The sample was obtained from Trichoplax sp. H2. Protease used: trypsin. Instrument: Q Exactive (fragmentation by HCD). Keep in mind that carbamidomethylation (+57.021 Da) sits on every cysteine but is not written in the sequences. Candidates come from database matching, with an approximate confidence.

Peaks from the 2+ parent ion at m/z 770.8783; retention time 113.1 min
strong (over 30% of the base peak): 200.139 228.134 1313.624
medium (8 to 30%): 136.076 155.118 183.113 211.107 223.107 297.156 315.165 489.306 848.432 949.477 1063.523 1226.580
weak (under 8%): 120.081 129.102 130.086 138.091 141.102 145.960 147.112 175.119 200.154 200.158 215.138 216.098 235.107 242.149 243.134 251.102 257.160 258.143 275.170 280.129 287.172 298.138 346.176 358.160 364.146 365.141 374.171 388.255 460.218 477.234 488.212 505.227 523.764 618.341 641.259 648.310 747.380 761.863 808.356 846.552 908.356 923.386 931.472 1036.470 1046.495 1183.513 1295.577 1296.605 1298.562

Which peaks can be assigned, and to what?
147.112	y1
275.170	y2
388.255	y3
489.306	y4
618.341	y5
747.380	y6
848.432	y7
949.477	y8
1063.523	y9
1226.580	y10
1313.624	y11
228.134	b2
315.165	b3
129.102	y1-H2O
130.086	y1-NH3
257.160	y2-H2O
258.143	y2-NH3
931.472	y8-H2O
1046.495	y9-NH3
1296.605	y11-NH3
648.310	y11-H2O²⁺
211.107	b2-NH3
297.156	b3-H2O
298.138	b3-NH3
460.218	b4-H2O
200.139	a2
287.172	a3
761.863	prec-H2O²⁺
215.138	internal TL
216.098	internal NT
223.107	internal SY-CO
242.149	internal LQ
251.102	internal SY
365.141	internal SYN
136.076	imm(Y)

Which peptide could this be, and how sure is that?
NLSYNTTEETLQK
Reliability: firm, 99%

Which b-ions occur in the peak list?
b2 and b3.